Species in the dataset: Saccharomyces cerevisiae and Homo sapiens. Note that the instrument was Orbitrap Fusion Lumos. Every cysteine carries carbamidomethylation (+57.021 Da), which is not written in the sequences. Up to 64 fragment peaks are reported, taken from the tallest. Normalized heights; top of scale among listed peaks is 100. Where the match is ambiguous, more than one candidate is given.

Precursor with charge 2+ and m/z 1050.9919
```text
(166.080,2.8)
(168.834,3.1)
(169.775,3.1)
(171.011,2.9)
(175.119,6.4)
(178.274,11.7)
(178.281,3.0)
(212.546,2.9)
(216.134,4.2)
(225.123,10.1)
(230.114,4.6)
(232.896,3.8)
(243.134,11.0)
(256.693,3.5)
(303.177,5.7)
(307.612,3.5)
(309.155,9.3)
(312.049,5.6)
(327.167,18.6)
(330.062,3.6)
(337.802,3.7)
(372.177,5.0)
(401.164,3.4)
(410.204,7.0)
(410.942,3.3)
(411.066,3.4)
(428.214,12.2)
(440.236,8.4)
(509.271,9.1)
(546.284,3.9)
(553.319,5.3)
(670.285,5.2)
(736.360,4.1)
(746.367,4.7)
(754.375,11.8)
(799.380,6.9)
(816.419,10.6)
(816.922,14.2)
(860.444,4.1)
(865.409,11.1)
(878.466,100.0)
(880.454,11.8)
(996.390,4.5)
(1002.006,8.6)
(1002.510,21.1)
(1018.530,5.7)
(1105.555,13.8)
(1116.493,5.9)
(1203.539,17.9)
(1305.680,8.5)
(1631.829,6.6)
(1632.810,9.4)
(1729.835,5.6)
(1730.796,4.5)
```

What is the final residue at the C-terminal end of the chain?
R = arginine.

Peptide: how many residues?
Residue count: 18.

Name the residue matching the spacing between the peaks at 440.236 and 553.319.
The gap is 113.083, which matches leucine or isoleucine (L/I), residue mass 113.084.

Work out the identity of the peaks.
y1 +R (175.119) | y2 +Q (303.177) | y3 +H (440.236) | y4 +L (553.319) | y7 +PPM (878.466) | y9 +GT[+79.9663] (1116.493) | y10 +S (1203.539) | y15^2 (865.409) | b2 +[+42.0106]-SL (243.134) | b3 +E (372.177) | b7 (799.380) | y9-H3PO4 (1018.530) | y10-H3PO4 (1105.555) | y12-H3PO4 (1305.680) | y15-H3PO4 (1631.829) | y15-H3PO4^2 (816.419) | b2-H2O (225.123) | parent-H3PO4^2 (1002.006) | internal TQ (230.114) | internal PTQ-H2O (309.155) | internal PTQ (327.167) | internal PTQT (428.214) | y15-H3PO4^2 M+1 (816.922) | y15-H3PO4 M+1 (1632.810)

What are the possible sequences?
[+42.0106]-SLEPTQTVSGT[+79.9663]PPMLHQR [very strong, 98%]

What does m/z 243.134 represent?
m/z 243.134: b2, the first 2 residues (SL), charge 1+.

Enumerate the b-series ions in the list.
b2, b3 and b7.

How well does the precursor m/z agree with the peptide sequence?
Calc. m/z 1050.9928, error -0.9 ppm.